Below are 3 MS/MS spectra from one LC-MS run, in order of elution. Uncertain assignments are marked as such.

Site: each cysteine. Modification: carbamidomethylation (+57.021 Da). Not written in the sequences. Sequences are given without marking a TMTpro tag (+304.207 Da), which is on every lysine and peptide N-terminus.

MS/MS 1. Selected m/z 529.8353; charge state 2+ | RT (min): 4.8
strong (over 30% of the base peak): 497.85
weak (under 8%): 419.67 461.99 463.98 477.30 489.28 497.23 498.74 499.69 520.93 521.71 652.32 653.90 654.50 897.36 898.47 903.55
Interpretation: not identified
Observed mass: 1057.656 Da

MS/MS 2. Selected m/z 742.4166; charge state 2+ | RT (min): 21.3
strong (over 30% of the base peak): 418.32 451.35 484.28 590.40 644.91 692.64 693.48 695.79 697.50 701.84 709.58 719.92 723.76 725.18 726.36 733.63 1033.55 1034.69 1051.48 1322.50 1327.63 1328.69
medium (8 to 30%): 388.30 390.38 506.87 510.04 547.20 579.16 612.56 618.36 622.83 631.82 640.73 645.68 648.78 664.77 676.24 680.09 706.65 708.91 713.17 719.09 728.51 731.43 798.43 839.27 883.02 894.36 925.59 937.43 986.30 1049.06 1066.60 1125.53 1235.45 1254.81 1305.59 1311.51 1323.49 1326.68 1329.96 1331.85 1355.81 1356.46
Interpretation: not identified
Observed mass: 1482.819 Da

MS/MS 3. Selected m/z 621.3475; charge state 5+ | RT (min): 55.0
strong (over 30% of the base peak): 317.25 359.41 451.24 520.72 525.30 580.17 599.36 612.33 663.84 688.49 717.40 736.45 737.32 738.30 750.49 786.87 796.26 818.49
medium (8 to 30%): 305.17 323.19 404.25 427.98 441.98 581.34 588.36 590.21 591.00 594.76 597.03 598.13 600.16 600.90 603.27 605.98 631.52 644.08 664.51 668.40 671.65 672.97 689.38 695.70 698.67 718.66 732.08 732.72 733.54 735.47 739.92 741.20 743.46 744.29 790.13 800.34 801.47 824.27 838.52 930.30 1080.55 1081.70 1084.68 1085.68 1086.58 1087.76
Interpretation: no reliable match
Observed mass: 3101.701 Da

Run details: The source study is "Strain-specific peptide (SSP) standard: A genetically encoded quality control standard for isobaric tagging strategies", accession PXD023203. Source species: Mus musculus. Experimental condition: material: liver; mixed channels: liver from 8 mouse strains (129S1/SvImJ, A/J, C57BL/6J, CAST/EiJ, NOD/ShiLtJ, NZO/HlLtJ, PWK/PhJ, WSB/EiJ). The proteins underwent trypsin digestion. Instrument: Orbitrap Eclipse; fragmentation: CID. Expect fragment mass errors of up to 0.5 m/z.